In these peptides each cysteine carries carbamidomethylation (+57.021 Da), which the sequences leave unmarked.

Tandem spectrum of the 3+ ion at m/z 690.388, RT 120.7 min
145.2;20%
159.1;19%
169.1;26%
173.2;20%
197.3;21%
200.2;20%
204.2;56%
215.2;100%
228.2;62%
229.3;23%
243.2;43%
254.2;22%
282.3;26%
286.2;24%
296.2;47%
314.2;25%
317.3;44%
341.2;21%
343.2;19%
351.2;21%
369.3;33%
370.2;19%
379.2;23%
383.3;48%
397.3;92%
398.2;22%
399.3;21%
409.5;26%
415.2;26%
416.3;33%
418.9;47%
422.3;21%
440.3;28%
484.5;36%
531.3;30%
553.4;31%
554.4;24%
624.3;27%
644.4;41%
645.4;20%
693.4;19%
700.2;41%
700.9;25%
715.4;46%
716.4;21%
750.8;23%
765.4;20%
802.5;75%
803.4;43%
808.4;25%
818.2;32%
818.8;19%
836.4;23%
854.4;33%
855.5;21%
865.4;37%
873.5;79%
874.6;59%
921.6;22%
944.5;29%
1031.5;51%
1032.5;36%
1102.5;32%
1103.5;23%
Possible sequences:
#1 EIATPAISALASAASALDVIGK (confidence 0.99)
Molecular formula: C91H157N23O31; Calculated monoisotopic mass: 2068.1416 Da; Share of listed intensity explained: 45%; Backbone bonds with an ion: 15 of 21; Protein match: Uncharacterized protein (SPN3US_0053, G5DEE6); Species: Salmonella phage; Precursor neutral mass: 2068.142 Da; Residues the ladder does not order: E1-I2, P5-A9, G21-K22
Assigned peaks: 204.2 = y2 +GK, 317.3 = y3 +I, 159.1 = y3^2, 416.3 = y4 +V, 531.3 = y5 +D, 644.4 = y6 +L, 715.4 = y7 +A, 802.5 = y8 +S, 873.5 = y9 +A, 944.5 = y10 +A, 1031.5 = y11 +S, 1102.5 = y12 +A, 243.2 = b2 +EI, 314.2 = b3 +A, 415.2 = b4 +T, 854.4 = b9, 765.4 = b8-H2O, 836.4 = b9-H2O, 215.2 = a2, 286.2 = a3, 645.4 = y6 iso1, 716.4 = y7 iso1, 803.4 = y8 iso1, 1032.5 = y11 iso1, 1103.5 = y12 iso1

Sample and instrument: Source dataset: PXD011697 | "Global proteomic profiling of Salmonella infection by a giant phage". The sample was taken from Salmonella phage SPN3US. The sample: material: cells; medium: M9CA medium with glucose. Proteins were subjected to digestion with trypsin. Tandem mass spectra were obtained on Orbitrap Fusion Lumos. Fragments were measured at unit resolution, so match them within 0.5 m/z.